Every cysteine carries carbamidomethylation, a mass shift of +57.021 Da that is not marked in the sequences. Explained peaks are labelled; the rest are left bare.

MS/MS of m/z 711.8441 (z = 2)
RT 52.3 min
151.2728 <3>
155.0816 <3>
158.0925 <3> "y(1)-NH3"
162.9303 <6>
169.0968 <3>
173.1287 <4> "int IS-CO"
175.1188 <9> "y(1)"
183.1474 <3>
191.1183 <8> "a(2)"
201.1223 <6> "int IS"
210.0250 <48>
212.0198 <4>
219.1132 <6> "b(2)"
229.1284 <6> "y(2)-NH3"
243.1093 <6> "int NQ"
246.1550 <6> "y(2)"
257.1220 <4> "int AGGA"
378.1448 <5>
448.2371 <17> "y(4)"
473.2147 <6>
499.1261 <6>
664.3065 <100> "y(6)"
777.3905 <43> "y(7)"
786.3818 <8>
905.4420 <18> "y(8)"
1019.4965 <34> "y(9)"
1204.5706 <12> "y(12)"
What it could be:
#1 FAGGANQISEAMAR, 99%
Mods: none
Error: +1.1 ppm
Intensity explained: 75%
Backbone bonds with an ion: 8 of 13
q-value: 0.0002
Observed mass: 1421.674 Da

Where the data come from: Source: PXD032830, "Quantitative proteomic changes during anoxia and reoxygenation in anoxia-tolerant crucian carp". Sample conditions: organism: Carassius carassius. The peptides come from proteins digested with trypsin. MS instrument: Q Exactive.